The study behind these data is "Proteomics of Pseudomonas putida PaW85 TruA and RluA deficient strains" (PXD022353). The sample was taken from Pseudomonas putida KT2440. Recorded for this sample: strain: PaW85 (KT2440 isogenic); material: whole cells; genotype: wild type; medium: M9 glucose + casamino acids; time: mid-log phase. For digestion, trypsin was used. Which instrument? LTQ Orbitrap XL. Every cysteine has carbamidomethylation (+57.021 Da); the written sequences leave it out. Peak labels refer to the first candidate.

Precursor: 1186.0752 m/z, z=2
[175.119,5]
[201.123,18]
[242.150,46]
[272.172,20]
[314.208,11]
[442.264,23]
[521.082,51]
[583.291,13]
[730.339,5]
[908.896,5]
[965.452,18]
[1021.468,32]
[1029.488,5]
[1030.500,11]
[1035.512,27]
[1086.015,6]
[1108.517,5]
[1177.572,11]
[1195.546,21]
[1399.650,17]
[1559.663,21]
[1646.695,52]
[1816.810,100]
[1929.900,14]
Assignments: 175.119 is y1 +R, 583.291 is y5, 730.339 is y6 +F, 1021.468 is y9 +GPH, 1108.517 is y10 +S, 1195.546 is y11 +S, 1399.650 is y13 +GF, 1559.663 is y14 +C, 1646.695 is y15 +S, 1816.810 is y17 +GL, 908.896 is y17++, 1929.900 is y18 +I, 965.452 is y18++, 1029.488 is y19++ +Q, 1086.015 is y20++ +I, 201.123 is b2 +SI, 314.208 is b3 +I, 442.264 is b4 +Q, 1177.572 is prec-NH3++, 242.150 is int. IQ
Best match: SIIQIGLSCGFSSGPHFSSAYR
Estimated confidence: confident, 99%
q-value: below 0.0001
Protein: Transcriptional regulator, AraC family (PP_4482, Q88EI1)
Species: Pseudomonas putida